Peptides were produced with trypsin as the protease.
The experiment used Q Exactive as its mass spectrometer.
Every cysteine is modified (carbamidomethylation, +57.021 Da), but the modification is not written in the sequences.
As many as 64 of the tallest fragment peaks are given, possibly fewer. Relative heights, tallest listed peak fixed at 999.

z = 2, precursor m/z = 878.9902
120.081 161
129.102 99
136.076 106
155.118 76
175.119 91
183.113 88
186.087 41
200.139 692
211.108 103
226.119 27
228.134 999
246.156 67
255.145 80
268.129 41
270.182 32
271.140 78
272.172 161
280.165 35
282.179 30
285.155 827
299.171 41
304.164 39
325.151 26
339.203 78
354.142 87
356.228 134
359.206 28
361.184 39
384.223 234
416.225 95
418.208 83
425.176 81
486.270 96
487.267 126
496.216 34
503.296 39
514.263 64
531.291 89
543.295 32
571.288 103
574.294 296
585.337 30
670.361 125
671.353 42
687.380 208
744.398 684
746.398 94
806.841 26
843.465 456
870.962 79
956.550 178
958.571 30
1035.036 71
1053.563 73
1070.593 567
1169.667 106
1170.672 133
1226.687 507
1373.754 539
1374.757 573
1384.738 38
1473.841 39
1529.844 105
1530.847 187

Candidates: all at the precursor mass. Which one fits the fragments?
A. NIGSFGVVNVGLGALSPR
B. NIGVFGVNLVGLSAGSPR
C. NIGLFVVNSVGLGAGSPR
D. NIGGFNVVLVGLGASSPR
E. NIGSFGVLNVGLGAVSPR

B.

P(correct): 0.99
Explained peaks:
120.081,immonium F
175.119,y1
200.139,a2
211.108,b2-NH3
228.134,b2
255.145,y2-NH3
268.129,b3-NH3
270.182,int. IGV
271.140,int. GVN
272.172,y2
285.155,b3
304.164,int. GVF
356.228,a4
359.206,y3
361.184,int. GVFG
384.223,b4
416.225,y4
418.208,int. FGVN
487.267,y5
503.296,a5
514.263,b5-NH3
531.291,b5
571.288,b6-NH3
574.294,y6
585.337,y12(2+)
670.361,b7-NH3
671.353,b7-NH3 13C
687.380,b7
744.398,y8
843.465,y9
956.550,y10
1053.563,b11-NH3
1070.593,b11
1169.667,y12
1170.672,y12 13C
1226.687,y13
1373.754,y14
1374.757,y14 13C
1529.844,y16
1530.847,y16 13C